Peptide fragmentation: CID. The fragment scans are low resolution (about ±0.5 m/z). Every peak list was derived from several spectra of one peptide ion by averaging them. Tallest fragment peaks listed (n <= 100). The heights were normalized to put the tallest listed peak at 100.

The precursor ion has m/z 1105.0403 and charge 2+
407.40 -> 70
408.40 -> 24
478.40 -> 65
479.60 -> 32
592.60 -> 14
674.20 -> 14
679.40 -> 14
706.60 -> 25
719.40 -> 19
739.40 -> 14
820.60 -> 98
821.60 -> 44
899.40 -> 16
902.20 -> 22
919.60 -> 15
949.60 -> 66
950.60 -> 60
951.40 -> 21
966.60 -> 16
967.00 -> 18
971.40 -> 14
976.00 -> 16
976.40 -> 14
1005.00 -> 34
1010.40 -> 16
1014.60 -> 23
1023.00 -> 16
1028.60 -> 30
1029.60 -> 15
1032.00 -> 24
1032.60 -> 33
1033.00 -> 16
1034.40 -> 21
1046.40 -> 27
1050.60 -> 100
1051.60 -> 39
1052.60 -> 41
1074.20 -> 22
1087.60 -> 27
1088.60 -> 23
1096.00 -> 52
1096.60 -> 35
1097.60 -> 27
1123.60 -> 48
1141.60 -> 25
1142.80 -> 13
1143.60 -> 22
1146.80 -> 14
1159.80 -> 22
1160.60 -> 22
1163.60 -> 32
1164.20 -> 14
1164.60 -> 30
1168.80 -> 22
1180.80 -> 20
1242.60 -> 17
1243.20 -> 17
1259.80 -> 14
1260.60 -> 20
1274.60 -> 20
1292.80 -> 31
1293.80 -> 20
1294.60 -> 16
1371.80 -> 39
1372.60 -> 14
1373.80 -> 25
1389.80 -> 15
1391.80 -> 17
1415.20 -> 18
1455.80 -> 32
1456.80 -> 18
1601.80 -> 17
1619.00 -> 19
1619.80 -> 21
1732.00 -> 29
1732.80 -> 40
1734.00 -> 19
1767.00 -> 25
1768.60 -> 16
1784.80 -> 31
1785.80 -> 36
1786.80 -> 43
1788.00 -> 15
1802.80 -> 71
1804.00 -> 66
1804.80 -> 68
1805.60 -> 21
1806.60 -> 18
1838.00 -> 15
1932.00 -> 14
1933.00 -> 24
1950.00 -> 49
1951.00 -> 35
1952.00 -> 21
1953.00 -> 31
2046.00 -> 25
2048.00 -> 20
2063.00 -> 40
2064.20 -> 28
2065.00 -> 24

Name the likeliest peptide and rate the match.
STAISMYYELTENDLAFIK - almost certain, 99%

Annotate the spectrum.
ion	m/z
y3	407.40
y3 iso1	408.40
y4	478.40
y6	706.60
y7	820.60
y7 iso1	821.60
b8-18	899.40
y8	949.60
b9-18	1028.60
b9-18 iso1	1029.60
b9	1046.40
y9	1050.60
y9 iso1	1051.60
parent-18^2	1096.00
b10-18	1141.60
y10	1163.60
b11-18	1242.60
b11	1260.60
y11	1292.80
y11 iso1	1293.80
b12	1389.80
y12	1455.80
y12 iso1	1456.80
b14-17	1601.80
y13	1619.00
y13 iso1	1619.80
b15 or y14-18	1732.00
b16	1802.80
b16 iso1	1804.00
b17-18 or y16-18	1932.00
y16-17 or b17-17	1933.00
y16	1950.00
y16 iso1	1951.00
b18-17	2046.00
b18	2063.00
b18 iso1	2064.20

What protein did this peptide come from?
Elongation factor 2b (eef2b, Q6P3J5), residues 72 to 90.

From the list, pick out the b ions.
b9, b11, b12, b16 and b18.